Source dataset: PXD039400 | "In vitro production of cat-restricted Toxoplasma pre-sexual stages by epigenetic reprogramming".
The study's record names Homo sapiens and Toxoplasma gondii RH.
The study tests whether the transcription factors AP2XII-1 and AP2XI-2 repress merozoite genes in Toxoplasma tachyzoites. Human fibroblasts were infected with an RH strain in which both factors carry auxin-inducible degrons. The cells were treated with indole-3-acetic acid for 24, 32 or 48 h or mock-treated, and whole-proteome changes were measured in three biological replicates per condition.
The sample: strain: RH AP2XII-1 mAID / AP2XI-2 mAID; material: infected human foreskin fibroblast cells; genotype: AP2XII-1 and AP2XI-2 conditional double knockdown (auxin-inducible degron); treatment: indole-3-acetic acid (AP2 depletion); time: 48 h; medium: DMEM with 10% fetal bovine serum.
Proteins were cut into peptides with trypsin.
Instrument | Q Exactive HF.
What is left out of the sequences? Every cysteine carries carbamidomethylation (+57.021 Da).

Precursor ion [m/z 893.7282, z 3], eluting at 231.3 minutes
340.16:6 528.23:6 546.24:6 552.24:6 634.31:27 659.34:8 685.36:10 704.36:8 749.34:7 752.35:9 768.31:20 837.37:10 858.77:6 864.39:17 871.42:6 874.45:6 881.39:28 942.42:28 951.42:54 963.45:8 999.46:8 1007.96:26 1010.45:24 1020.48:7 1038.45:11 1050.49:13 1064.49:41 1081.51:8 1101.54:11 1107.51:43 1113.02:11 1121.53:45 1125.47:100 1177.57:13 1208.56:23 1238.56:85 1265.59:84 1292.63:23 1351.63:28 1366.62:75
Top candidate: EEVCFLGPDEHTGTGGLMDWAAMR
Confidence: fairly confident
Runners-up: -
PTMs: only the fixed ones
Molecular formula: C114H171N31O38S3
Precursor error: +2.4 ppm
Matched intensity: 42%
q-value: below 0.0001
Fragment annotation: [(634.31, "y(5)"), (749.34, "y(6)"), (752.35, "y(14) 2+"), (942.42, "y(18)-H2O 2+"), (951.42, "y(18) 2+"), (999.46, "y(19)-NH3 2+"), (1007.96, "y(19) 2+"), (1050.49, "y(9)"), (1081.51, "y(20) 2+"), (1107.51, "y(10)"), (1208.56, "y(11)"), (1265.59, "y(12)"), (1366.62, "y(13)")]
Likely interfering peptide: SESELIDELSEDFDR, charge 2, m/z 892.40; its peaks: b(5) 546.24, y(4) 552.24, y(6) 768.31, y(8) 1010.45, y(9) 1125.47, y(10) 1238.56